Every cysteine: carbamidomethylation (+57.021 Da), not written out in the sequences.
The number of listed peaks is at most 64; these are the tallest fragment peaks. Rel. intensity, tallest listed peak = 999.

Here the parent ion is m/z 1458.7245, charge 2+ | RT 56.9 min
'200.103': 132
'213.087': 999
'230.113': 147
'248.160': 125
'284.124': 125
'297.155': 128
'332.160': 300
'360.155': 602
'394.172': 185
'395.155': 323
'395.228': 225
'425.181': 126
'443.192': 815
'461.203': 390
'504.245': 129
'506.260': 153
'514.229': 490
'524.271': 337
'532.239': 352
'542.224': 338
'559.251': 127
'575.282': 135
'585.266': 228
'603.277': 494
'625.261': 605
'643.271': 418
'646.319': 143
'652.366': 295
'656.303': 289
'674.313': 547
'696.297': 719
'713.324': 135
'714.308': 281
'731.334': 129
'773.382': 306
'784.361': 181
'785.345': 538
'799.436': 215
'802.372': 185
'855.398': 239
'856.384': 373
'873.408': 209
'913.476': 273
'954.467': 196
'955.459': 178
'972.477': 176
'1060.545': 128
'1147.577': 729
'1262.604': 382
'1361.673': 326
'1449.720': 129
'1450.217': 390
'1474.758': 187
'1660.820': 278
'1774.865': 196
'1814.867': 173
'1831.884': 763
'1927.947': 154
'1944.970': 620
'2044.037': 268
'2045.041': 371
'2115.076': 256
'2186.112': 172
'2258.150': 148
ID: QAPDFTAAAVLGNGEIVDSFNFKEFTK (confidence 99%)
Modified residues: none | Elemental formula: C133H198N32O42 | Monoisotopic mass: 2915.4341 Da | Explained intensity: 74% | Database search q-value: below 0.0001 | Protein's organism: Aliivibrio salmonicida | Observed mass: 2915.434 Da | Order taken from the database: Q1-A2, D4-F5, T6-A7, G14-E15, T26-K27
Annotation: 248.16 -> y2, 395.23 -> y3, 524.27 -> y4, 652.37 -> y5, 799.44 -> y6, 913.48 -> y7, 1060.55 -> y8, 1147.58 -> y9, 1262.60 -> y10, 1361.67 -> y11, 1474.76 -> y12, 1660.82 -> y14, 1774.87 -> y15, 1831.88 -> y16, 1944.97 -> y17, 2044.04 -> y18, 2115.08 -> y19, 2186.11 -> y20, 200.10 -> b2, 297.16 -> b3, 559.25 -> b5, 731.33 -> b7, 802.37 -> b8, 873.41 -> b9, 972.48 -> b10, 506.26 -> y4-H2O, 1814.87 -> y16-NH3, 1927.95 -> y17-NH3, 394.17 -> b4-H2O, 395.16 -> b4-NH3, 542.22 -> b5-NH3, 643.27 -> b6-NH3, 713.32 -> b7-H2O, 714.31 -> b7-NH3, 784.36 -> b8-H2O, 785.35 -> b8-NH3, 855.40 -> b9-H2O, 856.38 -> b9-NH3, 954.47 -> b10-H2O, 955.46 -> b10-NH3, 1449.72 -> parent-H2O++, 1450.22 -> parent-NH3++, 213.09 -> PD internal, 284.12 -> APD internal, 360.16 -> PDF internal, 461.20 -> PDFT internal, 532.24 -> PDFTA internal, 603.28 -> PDFTAA internal, 2045.04 -> y18 iso1

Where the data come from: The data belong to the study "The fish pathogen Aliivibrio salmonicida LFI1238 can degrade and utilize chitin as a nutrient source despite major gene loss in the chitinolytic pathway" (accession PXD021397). Biological source: Aliivibrio salmonicida LFI1238. Experimental condition: strain: LFI1238; medium: minimal medium with 1% beta-chitin as sole carbon source; time: mid-exponential phase. The sample was digested using trypsin. Fragmentation: HCD; instrument: Q Exactive.